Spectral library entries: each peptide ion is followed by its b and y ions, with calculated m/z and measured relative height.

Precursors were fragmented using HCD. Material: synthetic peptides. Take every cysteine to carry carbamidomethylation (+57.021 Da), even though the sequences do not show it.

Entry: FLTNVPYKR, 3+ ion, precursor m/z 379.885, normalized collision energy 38
175.119,59 <y1> / 233.642,1 <y3++> / 261.160,2 <b2> / 282.169,19 <y4++> / 303.214,9 <y2> / 331.703,2 <y5++> /
362.207,1 <b3> / 388.724,1 <y6++> / 439.248,1 <y7++> / 466.277,12 <y3> / 563.330,100 <y4> / 575.319,1 <b5> /
662.398,13 <y5> / 776.441,14 <y6> / 877.489,6 <y7>

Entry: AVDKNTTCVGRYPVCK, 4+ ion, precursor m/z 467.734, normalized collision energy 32
136.075,100 <imm(Y)> / 147.113,54 <y1> / 171.113,63 <b2> / 307.143,61 <y2> / 406.212,20 <y3> / 413.871,11 <y10+++> /
440.229,41 <y7++> / 489.763,40 <y8++> / 503.265,27 <y4> / 528.266,29 <y13+++> / 566.608,90 <y14+++> / 569.778,78 <y9++> /
599.631,15 <y15+++> / 620.302,40 <y10++> / 629.325,14 <b6> / 666.328,16 <y5> / 670.826,47 <y11++> / 727.848,91 <y12++> /
879.451,16 <y7>

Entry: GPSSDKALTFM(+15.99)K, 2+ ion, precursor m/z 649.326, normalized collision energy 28
147.113,64 <y1> / 155.081,67 <b2> / 242.114,41 <b3> / 294.148,100 <y2> / 329.146,12 <b4> / 427.744,6 <y7++> /
429.222,5 <b9++> / 441.217,59 <y3> / 444.173,69 <b5> / 502.756,14 <b10++> / 528.773,38 <y9++> / 542.264,79 <y4> /
572.267,67 <b6> / 576.274,16 <b11++> / 620.816,71 <y11++> / 643.305,54 <b7> / 655.348,46 <y5> / 726.385,71 <y6> /
756.389,90 <b8> / 854.480,59 <y7> / 857.436,78 <b9> / 969.507,43 <y8> / 1004.505,100 <b10> / 1056.539,50 <y9> /
1143.571,82 <y10> / 1151.540,45 <b11>

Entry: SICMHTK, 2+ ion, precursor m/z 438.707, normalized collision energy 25
147.113,4 <y1> / 201.123,21 <b2> / 248.160,5 <y2> / 338.649,16 <y5++> / 361.154,4 <b3> / 385.219,10 <y3> /
395.191,4 <y6++> / 516.260,16 <y4> / 629.253,3 <b5> / 676.291,100 <y5>

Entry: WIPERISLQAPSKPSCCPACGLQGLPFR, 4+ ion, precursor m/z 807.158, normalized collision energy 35
175.119,75 <y1> / 210.124,21 <y3++> / 300.171,32 <b2> / 322.187,13 <y2> / 359.206,8 <y6++> / 419.240,100 <y3> /
532.324,16 <y4> / 589.346,87 <y5> / 608.319,10 <y11++> / 682.367,6 <b5> / 717.404,60 <y6> / 830.488,13 <y7> /
887.510,58 <y8> / 995.567,9 <b8> / 1016.482,7 <y18++> / 1047.540,55 <y9> / 1118.578,22 <y10> / 1123.626,9 <b9> /
1194.663,14 <b10> / 1215.630,61 <y11> / 1375.661,16 <y12> / 1622.724,7 <y14> / 1719.776,19 <y15>

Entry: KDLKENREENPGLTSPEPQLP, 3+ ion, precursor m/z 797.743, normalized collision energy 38
116.071,100 <y1> / 229.155,32 <y2> / 244.129,16 <b2> / 357.213,11 <y3> / 628.815,14 <b10++> / 705.852,40 <b12++> /
762.394,33 <b13++> / 812.918,18 <b14++> / 856.434,29 <b15++> / 889.439,13 <y16++> / 969.482,23 <b17++> / 1256.623,13 <b10>

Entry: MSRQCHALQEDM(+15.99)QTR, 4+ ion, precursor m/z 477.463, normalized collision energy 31
175.119,26 <y1> / 202.616,1 <y3++> / 219.080,1 <b2> / 276.134,8 <y4++> / 276.167,56 <y2> / 328.822,1 <b8+++> /
333.647,3 <y5++> / 371.508,3 <b9+++> / 400.668,46 <b6++> / 404.225,81 <y3> / 414.522,2 <b10+++> / 436.187,100 <b7++> /
492.729,64 <b8++> / 503.239,4 <b4> / 551.261,30 <y4> / 554.259,5 <y9++> / 556.758,71 <b9++> / 592.602,2 <y14+++> /
621.279,39 <b10++> / 622.788,5 <y10++> / 663.270,12 <b5> / 666.288,10 <y5> / 678.793,56 <b11++> / 702.803,2 <y11++> /
752.310,3 <b12++> / 795.330,2 <y6> / 800.329,12 <b6> / 871.366,10 <b7> / 984.450,11 <b8>

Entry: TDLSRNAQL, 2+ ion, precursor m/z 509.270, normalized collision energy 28
132.102,31 <y1> / 217.082,100 <b2> / 260.160,18 <y2> / 330.166,16 <b3> / 344.175,4 <b6++> / 379.693,35 <b7++> /
401.233,12 <y7++> / 443.723,30 <b8++> / 573.299,10 <b5> / 601.342,13 <y5> / 687.342,11 <b6> / 688.374,77 <y6> /
758.379,72 <b7> / 801.458,80 <y7> / 886.438,57 <b8> / 916.485,16 <y8>

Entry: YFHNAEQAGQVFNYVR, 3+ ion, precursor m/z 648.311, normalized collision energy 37
175.119,30 <y1> / 274.187,11 <y2> / 448.198,9 <b3> / 551.294,29 <y4> / 562.241,11 <b4> / 633.278,12 <b5> /
698.362,100 <y5> / 762.321,26 <b6> / 797.430,41 <y6> / 890.379,13 <b7> / 925.489,8 <y7> / 982.510,27 <y8>